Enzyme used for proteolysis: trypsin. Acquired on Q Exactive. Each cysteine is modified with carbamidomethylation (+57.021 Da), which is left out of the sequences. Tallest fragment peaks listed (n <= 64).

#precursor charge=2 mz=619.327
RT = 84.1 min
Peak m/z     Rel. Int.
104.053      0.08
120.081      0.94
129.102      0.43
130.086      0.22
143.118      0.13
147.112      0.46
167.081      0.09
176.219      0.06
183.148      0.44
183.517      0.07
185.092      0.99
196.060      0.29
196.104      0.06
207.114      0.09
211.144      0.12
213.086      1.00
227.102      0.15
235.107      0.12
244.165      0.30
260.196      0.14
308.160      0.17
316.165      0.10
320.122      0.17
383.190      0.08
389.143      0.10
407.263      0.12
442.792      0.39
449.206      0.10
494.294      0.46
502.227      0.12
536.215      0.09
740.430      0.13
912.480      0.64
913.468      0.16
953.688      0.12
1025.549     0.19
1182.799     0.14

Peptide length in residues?
It has 11 residues.

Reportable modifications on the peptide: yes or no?
No, nothing to report.

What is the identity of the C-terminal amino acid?
K (lysine).

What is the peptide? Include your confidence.
DPLGDFVSFLK
How sure: high, 99%

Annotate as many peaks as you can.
[(120.081, "imm. F"), (129.102, "y1-H2O"), (130.086, "y1-NH3"), (147.112, "y1"), (183.148, "int. PL-CO"), (185.092, "a2"), (207.114, "int. SF-CO"), (211.144, "int. PL"), (213.086, "b2"), (235.107, "int. SF"), (260.196, "y2"), (308.160, "b3-H2O"), (320.122, "int. GDF"), (383.190, "b4"), (407.263, "y3"), (494.294, "y4"), (740.430, "y6"), (912.480, "y8"), (1025.549, "y9")]

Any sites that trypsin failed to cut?
Count: 0.

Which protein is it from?
RNA helicase (HMPREF9195_00390, A0AA87NS08, Treponema medium), residues 484 to 494.

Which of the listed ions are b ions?
b2 and b4.